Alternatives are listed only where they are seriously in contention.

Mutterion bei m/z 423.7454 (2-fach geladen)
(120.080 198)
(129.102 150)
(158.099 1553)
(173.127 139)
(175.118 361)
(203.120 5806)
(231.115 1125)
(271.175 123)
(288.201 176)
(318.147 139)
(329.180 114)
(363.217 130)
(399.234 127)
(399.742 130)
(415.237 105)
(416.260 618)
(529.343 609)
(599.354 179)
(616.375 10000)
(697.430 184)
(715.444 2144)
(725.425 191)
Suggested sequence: MVSLQLR
P(correct): 99%
Alternatives: none in contention
Elemental formula: C36H67N11O10S
Matched intensity: 90%
Cleavages seen: 6 of 6
Protein: Neutrophil elastase (ELANE, P08246)
Protein's organism: Homo sapiens
Specificity: one end was not made by the enzyme
Order taken from the database: none
Peak labels: 175.118 -> y1; 288.201 -> y2; 416.260 -> y3; 529.343 -> y4; 616.375 -> y5; 715.444 -> y6; 231.115 -> b2; 318.147 -> b3; 271.175 -> y2-NH3; 399.234 -> y3-NH3; 599.354 -> y5-NH3; 697.430 -> y6-H2O; 203.120 -> a2; 415.237 -> precursor-NH3++; 329.180 -> SLQ internal

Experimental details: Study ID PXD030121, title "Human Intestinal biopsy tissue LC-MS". The analysed material came from Homo sapiens. The sample: material: colon biopsy tissue; clinical group: severe ulcerative colitis; treatment: none (no infliximab history). Digestion was done with trypsin. The peptide ions were fragmented by HCD; the mass spectrometer was Orbitrap Exploris 480.